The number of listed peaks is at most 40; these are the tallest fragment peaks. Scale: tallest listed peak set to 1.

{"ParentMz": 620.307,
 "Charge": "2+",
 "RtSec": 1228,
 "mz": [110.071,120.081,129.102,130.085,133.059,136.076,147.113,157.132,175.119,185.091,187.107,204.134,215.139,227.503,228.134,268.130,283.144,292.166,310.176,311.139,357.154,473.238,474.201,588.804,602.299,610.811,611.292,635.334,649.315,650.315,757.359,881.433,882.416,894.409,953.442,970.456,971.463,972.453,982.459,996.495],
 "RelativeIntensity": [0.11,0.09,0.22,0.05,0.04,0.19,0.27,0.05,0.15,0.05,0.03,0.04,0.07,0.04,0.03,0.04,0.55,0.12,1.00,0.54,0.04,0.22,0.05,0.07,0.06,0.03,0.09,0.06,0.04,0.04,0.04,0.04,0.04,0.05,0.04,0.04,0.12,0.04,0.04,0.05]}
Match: no reliable match
Measured neutral mass: 1238.599 Da

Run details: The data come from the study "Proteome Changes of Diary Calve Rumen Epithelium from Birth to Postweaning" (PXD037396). Taxonomy: Bos taurus. Sample details: strain: Holstein; material: rumen epithelium. The protease here was trypsin. These are HCD spectra acquired on Q Exactive HF.